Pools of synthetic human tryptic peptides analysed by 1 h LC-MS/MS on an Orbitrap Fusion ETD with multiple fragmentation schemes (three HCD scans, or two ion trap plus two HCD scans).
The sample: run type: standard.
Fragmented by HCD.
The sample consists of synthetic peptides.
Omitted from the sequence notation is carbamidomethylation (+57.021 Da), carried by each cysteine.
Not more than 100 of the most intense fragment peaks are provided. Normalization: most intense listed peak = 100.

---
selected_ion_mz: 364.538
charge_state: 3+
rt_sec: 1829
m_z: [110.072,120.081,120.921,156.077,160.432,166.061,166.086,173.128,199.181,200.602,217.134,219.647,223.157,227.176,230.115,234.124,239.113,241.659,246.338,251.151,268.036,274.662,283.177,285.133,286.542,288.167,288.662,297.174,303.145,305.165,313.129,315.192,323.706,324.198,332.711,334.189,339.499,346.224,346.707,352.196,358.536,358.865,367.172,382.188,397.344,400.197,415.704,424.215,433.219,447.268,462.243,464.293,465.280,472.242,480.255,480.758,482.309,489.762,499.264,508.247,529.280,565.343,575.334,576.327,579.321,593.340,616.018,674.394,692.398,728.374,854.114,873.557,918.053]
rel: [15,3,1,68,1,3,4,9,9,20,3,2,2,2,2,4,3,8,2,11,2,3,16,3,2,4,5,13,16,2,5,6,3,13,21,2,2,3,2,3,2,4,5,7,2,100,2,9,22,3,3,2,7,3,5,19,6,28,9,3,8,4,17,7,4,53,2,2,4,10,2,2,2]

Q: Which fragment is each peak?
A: {"110.07": "H immonium", "120.08": "F immonium", "156.08": "y1", "199.18": "a2", "200.60": "y3 2+", "223.16": "int IH-CO", "227.18": "b2", "230.12": "int TQ", "239.11": "int HT", "251.15": "int IH", "285.13": "y2-H2O", "288.17": "b5-H2O 2+", "288.66": "b5-NH3 2+", "297.17": "b5 2+", "303.15": "y2", "334.19": "int IHT-H2O", "346.22": "b3-H2O", "346.71": "b6 2+", "352.20": "int IHT", "358.54": "prec-H2O 3+", "358.87": "prec-NH3 3+", "367.17": "int HTQ", "382.19": "y3-H2O", "400.20": "y3", "424.22": "y7-H2O 2+", "433.22": "y7 2+", "447.27": "b4-H2O", "465.28": "b4", "480.26": "int IHTQ", "480.76": "y8-H2O 2+", "489.76": "y8 2+", "499.26": "y4", "565.34": "a5", "575.33": "b5-H2O", "593.34": "b5", "674.39": "b6-H2O", "728.37": "y6"}

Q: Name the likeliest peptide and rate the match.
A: LIHTQVPFH
Conf.: near certain

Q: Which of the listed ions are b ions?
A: b2, b4, b5 and b6.

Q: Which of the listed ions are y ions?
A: y1, y2, y3, y4, y6, y7 and y8.

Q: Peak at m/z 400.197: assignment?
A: m/z 400.197 is assigned as y3, that is, the last 3 residues (PFH), charge 1+.

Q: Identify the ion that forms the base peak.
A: What appears at m/z 400.197 is y3, namely the last 3 residues (PFH), charge 1+.